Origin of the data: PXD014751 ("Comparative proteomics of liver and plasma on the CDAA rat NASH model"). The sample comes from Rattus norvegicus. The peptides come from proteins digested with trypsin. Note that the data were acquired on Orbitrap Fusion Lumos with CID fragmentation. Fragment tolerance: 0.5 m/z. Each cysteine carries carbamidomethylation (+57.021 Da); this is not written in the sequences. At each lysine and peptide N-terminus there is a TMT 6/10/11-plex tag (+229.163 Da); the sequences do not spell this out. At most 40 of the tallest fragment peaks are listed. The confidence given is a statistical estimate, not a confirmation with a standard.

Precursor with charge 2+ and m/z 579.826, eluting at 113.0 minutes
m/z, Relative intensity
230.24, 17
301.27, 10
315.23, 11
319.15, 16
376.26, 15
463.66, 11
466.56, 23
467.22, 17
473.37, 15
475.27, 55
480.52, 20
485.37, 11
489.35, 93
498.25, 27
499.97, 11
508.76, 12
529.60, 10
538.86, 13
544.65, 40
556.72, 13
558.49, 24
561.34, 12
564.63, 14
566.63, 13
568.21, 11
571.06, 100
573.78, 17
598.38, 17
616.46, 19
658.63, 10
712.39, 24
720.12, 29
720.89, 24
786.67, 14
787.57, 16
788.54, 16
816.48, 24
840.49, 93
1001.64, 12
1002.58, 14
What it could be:
* AALLNQHY 99%
Monoisotopic mass: 1157.6396 Da | Explained intensity: 42% | Cleavages seen: 6 of 7 | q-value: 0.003 | Precursor neutral mass: 1157.637 Da | Peptide ends: one end was not made by the enzyme | Residues the ladder does not order: A2-L3
Assigned peaks: 571.06 (parent-H2O++), 489.35 (b7++), 840.49 (b6), 712.39 (b5), 467.22 (b3-H2O), 598.38 (b4), 319.15 (y2), 561.34 (y4), 485.37 (b3), 301.27 (b1)